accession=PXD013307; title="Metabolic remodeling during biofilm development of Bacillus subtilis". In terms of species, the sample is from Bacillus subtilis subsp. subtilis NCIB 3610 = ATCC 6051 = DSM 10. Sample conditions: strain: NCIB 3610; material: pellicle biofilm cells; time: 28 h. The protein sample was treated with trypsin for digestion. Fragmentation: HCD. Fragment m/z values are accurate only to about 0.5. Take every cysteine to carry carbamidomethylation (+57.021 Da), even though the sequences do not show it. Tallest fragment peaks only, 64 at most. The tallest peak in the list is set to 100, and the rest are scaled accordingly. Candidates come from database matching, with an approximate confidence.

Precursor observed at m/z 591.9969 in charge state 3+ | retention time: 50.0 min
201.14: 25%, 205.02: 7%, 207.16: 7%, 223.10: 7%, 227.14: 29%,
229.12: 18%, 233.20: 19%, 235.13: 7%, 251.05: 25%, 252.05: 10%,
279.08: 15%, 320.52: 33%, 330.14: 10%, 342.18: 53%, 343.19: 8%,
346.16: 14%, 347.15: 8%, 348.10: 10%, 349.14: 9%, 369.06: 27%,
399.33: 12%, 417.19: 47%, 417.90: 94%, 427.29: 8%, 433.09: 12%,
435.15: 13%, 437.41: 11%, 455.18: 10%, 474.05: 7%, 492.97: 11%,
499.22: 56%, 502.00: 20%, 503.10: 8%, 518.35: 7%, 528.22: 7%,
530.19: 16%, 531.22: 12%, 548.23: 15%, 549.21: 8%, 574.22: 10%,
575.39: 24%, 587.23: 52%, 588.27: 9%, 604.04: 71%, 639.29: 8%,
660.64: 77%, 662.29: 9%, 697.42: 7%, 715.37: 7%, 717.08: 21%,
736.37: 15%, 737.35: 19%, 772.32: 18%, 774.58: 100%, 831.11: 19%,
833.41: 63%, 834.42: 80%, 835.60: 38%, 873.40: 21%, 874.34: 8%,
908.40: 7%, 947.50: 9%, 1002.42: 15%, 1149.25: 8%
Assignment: LLDILGFETGKPSVER (confidence 99%)
Modifications: none | Precursor error: +0.9 ppm | Explained intensity: 43% | Cleavages seen: 11 of 15 | Source protein: Polyketide synthase PksL (pksL, Q05470) | Position in protein: 1877-1892 | Protein's organism: Bacillus subtilis | Residues whose order the peaks leave open: F7-E8, P12-V14, E15-R16
Ions assigned: 227.14: b2, 342.18: b3, 427.29: a4, 437.41: y8++, 455.18: b4, 502.00: b9++ or y9++, 530.19: b10++, 575.39: y10++, 587.23: y5, 588.27: y5 isotope, 604.04: y11++, 660.64: y12++, 697.42: y6-H2O, 715.37: y6, 717.08: y13++, 736.37: b14++, 772.32: y7, 774.58: y14++, 831.11: y15++, 873.40: y8, 874.34: y8 isotope, 1002.42: y9 or b9